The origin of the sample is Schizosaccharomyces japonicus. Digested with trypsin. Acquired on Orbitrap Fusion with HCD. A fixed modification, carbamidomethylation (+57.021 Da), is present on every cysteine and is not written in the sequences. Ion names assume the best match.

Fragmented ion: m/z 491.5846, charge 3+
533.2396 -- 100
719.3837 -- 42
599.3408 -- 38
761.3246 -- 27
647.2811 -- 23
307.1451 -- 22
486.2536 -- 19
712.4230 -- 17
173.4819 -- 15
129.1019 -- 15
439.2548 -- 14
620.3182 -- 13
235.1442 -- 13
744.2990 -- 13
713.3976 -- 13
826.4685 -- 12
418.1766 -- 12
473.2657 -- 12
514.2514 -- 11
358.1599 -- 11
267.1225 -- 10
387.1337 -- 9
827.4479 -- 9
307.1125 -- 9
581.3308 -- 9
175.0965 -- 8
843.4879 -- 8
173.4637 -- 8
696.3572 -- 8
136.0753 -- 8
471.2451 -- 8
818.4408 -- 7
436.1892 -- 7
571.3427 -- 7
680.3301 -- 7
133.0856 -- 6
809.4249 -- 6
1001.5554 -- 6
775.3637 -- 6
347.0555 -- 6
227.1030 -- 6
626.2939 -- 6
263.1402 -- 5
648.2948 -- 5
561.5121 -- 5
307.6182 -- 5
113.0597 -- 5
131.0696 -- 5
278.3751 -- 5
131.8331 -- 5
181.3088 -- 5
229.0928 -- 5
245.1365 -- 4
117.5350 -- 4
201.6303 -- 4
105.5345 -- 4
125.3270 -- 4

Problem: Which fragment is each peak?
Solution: 129.1019 [y1-H2O+]; 227.1030 [int. PE]; 229.0928 [int. NN]; 267.1225 [y4++]; 307.1451 [y2+]; 358.1599 [int. DEL]; 387.1337 [int. PEC]; 418.1766 [y3-H2O+]; 436.1892 [y3+]; 471.2451 [int. DELL]; 486.2536 [b4+]; 533.2396 [y4+]; 571.3427 [a5+]; 581.3308 [b5-H2O+]; 599.3408 [b5+]; 647.2811 [y5+]; 680.3301 [y11++]; 712.4230 [b6+]; 744.2990 [y6-NH3+]; 761.3246 [y6+]; 826.4685 [b7+]

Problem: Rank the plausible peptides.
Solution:
- IKDELLNNPECK | 99%

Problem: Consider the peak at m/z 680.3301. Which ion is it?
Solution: m/z: 680.3301 | Ion: y11++ | Description: the last 11 residues (KDELLNNPECK), charge 2+

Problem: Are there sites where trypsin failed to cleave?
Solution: It contains 1, located after K2.

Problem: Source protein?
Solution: Adenylate kinase (adk1, B6JZJ8), residues 71 to 82.

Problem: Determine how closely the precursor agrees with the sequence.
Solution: Computed m/z 491.5853, giving -1.4 ppm error.